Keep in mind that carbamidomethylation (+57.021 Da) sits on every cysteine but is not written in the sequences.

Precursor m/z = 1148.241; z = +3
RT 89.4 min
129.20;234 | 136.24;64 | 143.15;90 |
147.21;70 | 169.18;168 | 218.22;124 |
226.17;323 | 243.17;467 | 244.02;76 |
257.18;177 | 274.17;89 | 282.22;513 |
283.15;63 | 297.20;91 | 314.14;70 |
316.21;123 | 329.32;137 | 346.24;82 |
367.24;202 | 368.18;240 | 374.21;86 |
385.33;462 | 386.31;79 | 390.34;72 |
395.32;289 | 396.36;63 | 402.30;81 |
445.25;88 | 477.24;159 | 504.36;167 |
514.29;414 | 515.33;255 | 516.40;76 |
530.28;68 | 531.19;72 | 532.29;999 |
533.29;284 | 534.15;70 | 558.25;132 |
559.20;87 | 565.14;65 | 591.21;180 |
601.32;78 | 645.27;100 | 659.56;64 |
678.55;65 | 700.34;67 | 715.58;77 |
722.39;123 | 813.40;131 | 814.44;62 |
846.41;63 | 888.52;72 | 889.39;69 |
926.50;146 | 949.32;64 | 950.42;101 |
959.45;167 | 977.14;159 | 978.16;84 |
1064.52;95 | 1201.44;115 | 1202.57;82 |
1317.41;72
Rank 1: AANKFPAIIYGGSEAPIAIELDHDQVMNMQAK
ID confidence: 99%
Next best: none close
Mods: none; Intensity explained: 54%; Cleavages seen: 18 of 31; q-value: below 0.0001; Measured neutral mass: 3441.701 Da
Fragment ions: b5 (532.29), b4 (385.33), b5-H2O (514.29), b5 M+1 (533.29), b4-NH3 (368.18), y1-H2O or b3^2 (129.20), b4-H2O (367.24), y5 (591.21), b3 (257.18), a5 (504.36), y17^2 (977.14), y4 (477.24), b9 (926.50), y3-NH3 (329.32), b8 (813.40), y2 (218.22), y6 (722.39), y10 (1201.44), y9 (1064.52), b2 (143.15), y10 M+1 (1202.57), y3 (346.24), b4 M+1 (386.31), y12^2 (715.58), y1 (147.21), b7 (700.34), imm(Y) (136.24), y8 (949.32), b8 M+1 (814.44)

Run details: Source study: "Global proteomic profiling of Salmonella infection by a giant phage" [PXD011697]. Conditions of this sample: organism: Salmonella enterica serovar Typhimurium; material: cells; medium: M9CA medium with glucose. The digesting enzyme was trypsin. MS/MS acquired on Orbitrap Fusion Lumos. MS2 resolution: low (0.5 m/z tolerance).